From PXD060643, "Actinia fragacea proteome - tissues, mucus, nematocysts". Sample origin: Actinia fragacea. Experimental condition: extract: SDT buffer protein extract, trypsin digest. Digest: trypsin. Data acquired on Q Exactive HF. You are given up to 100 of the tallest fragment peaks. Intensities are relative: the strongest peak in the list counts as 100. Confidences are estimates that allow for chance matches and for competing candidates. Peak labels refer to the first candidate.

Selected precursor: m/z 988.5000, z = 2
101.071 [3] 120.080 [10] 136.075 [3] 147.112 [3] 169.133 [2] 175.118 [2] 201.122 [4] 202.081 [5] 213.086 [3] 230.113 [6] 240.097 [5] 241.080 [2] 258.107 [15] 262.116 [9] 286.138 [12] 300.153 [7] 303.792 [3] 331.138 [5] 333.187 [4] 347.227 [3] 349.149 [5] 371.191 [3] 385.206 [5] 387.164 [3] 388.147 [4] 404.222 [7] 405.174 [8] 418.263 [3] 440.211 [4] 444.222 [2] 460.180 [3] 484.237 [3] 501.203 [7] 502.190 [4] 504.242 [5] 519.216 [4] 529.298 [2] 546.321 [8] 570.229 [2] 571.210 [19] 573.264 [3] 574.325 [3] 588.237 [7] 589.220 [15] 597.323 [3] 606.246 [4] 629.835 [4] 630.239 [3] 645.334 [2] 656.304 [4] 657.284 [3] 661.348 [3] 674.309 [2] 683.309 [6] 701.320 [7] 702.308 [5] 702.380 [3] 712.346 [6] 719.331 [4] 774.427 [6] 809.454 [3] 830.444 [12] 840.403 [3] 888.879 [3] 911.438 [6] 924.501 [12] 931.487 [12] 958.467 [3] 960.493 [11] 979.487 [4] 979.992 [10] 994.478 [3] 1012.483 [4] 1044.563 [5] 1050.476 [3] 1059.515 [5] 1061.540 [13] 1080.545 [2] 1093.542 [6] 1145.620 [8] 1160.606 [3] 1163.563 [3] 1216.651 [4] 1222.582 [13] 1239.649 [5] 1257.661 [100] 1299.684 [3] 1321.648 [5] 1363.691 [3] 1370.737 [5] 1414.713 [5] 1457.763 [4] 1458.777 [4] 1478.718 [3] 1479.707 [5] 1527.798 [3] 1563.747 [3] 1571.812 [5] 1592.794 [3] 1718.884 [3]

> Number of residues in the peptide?
Residue count: 20.

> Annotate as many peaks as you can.
101.071 (imm Q), 175.118 (y1), 286.138 (b3), 333.187 (y3), 385.206 (b4), 404.222 (y4), 574.325 (y6), 702.380 (y7), 830.444 (y9), 931.487 (y10), 979.992 (prec-17(2+)), 1044.563 (y11), 1145.620 (y12), 1216.651 (y13), 1363.691 (y14), 1414.713 (y15-64), 1478.718 (y15), 1527.798 (y16-64)

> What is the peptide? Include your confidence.
ADVVLDM[+15.9949]ATLTGAQGIATGR - 0.90

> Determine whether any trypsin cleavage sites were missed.
None.

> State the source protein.
Probable aminopeptidase NPEPL1 (LOC116306163, A0A6P8IY42, Actinia tenebrosa), residues 356 to 375.

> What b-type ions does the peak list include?
b3 and b4.